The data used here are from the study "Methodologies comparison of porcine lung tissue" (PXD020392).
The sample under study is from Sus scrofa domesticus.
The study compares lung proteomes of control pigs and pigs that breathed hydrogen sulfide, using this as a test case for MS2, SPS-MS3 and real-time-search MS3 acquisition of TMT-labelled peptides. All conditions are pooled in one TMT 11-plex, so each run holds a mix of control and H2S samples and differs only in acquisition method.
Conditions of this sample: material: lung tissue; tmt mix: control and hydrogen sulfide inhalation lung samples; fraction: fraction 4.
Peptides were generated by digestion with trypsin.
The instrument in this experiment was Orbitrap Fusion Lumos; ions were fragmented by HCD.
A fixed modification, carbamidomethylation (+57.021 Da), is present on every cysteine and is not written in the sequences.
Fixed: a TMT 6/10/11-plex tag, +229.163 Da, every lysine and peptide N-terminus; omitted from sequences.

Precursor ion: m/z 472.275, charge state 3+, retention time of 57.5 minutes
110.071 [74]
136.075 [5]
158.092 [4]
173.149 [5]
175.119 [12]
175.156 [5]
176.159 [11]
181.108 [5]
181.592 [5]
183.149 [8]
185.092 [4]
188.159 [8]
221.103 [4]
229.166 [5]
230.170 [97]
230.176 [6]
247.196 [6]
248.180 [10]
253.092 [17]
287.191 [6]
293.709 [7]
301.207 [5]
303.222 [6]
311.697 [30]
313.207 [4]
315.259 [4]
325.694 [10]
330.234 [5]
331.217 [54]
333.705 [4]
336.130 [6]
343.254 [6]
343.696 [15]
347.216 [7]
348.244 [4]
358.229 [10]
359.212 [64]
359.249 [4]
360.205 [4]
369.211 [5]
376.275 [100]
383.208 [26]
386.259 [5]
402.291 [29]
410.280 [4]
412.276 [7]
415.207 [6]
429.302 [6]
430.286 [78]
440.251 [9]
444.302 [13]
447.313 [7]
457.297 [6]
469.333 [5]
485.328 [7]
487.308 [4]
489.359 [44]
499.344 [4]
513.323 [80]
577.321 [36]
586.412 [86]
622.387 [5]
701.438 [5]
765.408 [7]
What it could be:
#1 TVM[Oxidation]HDPLK (prob. 99%)
Modified residues: oxidation on M3 | Theoretical neutral mass: 1413.8056 Da | Share of listed intensity explained: 65% | Bonds covered: 7 of 7 | Observed mass: 1413.803 Da | Stretches of unproven order: none
Fragment annotation: 110.071 = immonium H; 230.170 = tag ion; 253.092 = int. HD; 293.709 = y3(2+); 303.222 = a1; 331.217 = b1; 359.249 = y1-17; 376.275 = y1; 402.291 = a2; 412.276 = b2-18; 415.207 = b5(2+); 430.286 = b2; 489.359 = y2; 513.323 = b3-64; 577.321 = b3; 586.412 = y3; 701.438 = y4; 765.408 = b5-64